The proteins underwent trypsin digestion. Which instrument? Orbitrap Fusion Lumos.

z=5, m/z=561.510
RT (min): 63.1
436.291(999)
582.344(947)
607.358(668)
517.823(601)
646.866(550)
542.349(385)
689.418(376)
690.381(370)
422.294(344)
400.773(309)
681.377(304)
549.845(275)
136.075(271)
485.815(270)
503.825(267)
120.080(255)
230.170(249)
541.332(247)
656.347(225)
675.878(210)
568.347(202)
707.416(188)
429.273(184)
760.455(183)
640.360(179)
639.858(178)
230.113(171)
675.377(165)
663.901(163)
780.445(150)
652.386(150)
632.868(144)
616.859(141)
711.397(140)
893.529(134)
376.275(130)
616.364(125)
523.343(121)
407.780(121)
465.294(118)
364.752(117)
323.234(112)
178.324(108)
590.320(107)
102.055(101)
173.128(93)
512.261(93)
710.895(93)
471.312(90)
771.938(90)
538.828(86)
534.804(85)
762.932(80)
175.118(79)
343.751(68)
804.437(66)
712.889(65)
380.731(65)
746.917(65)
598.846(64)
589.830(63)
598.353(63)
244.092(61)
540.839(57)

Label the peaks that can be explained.
175.118 y1, 323.234 y3^2, 534.804 y6^2, 656.347 y8^2, 712.889 y9^2, 343.751 b2^2, 400.773 b3^2, 436.291 b4^2, 517.823 b5^2, 582.344 b6^2, 646.866 b7^2, 690.381 b8^2, 746.917 b9^2, 804.437 b10^2, 364.752 y4-H3PO4^2, 429.273 y5-H3PO4^2, 485.815 y6-H3PO4^2, 549.845 y7-H3PO4^2, 589.830 y7-H2O^2, 590.320 y7-NH3^2, 607.358 y8-H3PO4^2, 663.901 y9-H3PO4^2, 707.416 y10-H3PO4^2, 771.938 y11-H3PO4^2, 681.377 b8-H2O^2, 244.092 internal DQ, 102.055 E immonium, 136.075 Y immonium, 230.170 cleaved tag

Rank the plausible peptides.
[+229.1629]-VK[+229.1629]NAYEESLDQLET[+79.9663]LK[+229.1629]R (99%)